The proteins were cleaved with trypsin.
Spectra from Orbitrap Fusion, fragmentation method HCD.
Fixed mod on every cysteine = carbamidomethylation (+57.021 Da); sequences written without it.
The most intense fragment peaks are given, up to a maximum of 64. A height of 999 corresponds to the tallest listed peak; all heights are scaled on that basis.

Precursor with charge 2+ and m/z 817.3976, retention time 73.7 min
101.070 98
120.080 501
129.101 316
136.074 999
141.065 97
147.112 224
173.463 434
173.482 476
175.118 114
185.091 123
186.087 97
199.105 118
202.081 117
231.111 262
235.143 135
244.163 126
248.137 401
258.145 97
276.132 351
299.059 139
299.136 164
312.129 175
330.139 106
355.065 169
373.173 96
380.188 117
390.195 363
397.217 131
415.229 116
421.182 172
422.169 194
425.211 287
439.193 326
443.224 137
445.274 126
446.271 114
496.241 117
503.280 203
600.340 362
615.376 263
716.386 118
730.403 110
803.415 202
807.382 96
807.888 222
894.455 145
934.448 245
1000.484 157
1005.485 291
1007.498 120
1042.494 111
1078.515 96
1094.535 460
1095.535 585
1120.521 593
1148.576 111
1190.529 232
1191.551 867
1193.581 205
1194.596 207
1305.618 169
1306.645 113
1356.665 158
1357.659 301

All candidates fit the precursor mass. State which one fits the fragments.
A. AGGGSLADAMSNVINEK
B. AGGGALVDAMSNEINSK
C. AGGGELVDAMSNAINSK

AGGGSLADAMSNVINEK (A).

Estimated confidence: 99%
Fragment assignments:
y11	1191.551
y10	1120.521
y3	390.195
y1-H2O	129.101
y9	1005.485
b6-H2O	425.211
y8	934.448
y1	147.112
y4	503.280
y7	803.415
b5-H2O	312.129
b6	443.224
y6	716.386
int(GGS)	202.081
b7-H2O	496.241
a6	415.229
b5	330.139
a2	101.070
b3	186.087
y2-H2O	258.145
y3-NH3	373.173
Another precursor seems to contribute: QFYVSNYDGLNALK/2 at m/z 816.41, with b2 276.132, b3 439.193, y4 445.274, y6 615.376, y7 730.403, y10 1094.535, y12 1356.665